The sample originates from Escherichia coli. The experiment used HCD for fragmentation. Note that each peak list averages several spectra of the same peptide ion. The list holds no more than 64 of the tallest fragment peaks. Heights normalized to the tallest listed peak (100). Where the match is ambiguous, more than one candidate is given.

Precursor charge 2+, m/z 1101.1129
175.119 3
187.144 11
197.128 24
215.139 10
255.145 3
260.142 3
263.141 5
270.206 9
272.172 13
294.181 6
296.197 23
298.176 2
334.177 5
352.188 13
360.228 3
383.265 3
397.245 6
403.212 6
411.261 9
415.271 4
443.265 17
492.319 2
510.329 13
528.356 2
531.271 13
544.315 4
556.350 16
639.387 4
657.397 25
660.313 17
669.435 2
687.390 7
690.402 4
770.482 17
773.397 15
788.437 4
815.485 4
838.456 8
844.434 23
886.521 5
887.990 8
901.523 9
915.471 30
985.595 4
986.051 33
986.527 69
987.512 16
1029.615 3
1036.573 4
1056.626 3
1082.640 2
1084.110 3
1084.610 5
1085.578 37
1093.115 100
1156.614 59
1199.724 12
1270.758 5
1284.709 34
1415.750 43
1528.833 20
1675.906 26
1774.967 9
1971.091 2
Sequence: ITPVVFIM[Oxidation]KAVAAALEQMPR (confidence 0.98)
Calculated monoisotopic mass: 2200.2112 Da | Explained intensity: 50% | Residues whose order the peaks leave open: I1-T2, P3-V4, V11-A12
Peaks accounted for:
175.12  y1
187.14  a2
197.13  b2-H2O
215.14  b2
255.15  y2-NH3
272.17  y2
294.18  b3-H2O
296.20  internal-PVV
298.18  internal-TPV
360.23  internal-VFI
383.27  a4
397.25  internal-TPVV
403.21  y3
411.26  b4
443.27  internal-PVVF
492.32  b5-H2O
510.33  b5
531.27  y4
556.35  internal-PVVFI
639.39  b6-H2O
657.40  b6
660.31  y5
770.48  b7
773.40  y6
844.43  y7
915.47  y8
1085.58  y10
1156.61  y11
1284.71  y12